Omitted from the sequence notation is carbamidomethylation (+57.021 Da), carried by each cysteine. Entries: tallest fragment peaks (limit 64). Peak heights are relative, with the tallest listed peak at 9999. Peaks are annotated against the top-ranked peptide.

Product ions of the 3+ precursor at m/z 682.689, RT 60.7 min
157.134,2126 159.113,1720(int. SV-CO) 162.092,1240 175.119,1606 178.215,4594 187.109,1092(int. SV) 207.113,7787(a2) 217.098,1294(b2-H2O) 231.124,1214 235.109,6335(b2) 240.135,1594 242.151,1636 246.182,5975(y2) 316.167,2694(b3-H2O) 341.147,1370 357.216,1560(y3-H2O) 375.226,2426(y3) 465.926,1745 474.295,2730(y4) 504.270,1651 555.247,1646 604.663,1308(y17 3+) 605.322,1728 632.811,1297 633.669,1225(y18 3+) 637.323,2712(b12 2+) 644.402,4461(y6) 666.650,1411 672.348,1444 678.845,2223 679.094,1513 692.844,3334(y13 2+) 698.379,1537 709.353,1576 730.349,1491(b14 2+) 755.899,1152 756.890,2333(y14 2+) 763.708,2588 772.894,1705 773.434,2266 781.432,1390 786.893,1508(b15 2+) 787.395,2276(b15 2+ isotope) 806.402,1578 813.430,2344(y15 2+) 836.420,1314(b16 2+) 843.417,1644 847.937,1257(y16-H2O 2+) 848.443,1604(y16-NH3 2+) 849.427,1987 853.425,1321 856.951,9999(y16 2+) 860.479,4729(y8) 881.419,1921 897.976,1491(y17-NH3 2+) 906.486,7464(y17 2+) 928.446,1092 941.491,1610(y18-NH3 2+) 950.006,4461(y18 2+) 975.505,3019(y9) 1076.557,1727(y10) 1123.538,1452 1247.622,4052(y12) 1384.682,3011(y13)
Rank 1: FSVSLKHGNTDSEGIVEVK
Chance of being right: 0.99
Intensity explained: 66% | Backbone bonds with an ion: 16 of 18 | Measured neutral mass: 2045.045 Da

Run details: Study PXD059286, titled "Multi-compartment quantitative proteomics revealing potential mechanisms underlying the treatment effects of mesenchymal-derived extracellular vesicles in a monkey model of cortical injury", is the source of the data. The sample was taken from Macaca mulatta. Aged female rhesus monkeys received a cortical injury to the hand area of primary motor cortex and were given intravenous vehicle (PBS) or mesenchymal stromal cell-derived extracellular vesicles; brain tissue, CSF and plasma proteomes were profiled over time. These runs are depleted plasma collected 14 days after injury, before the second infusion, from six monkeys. Experimental condition: material: depleted plasma; health: cortical injury of primary motor cortex; time: 14 days after injury (before second infusion). The peptides result from digestion with trypsin. Note that the data were acquired on Orbitrap Fusion Lumos with HCD fragmentation.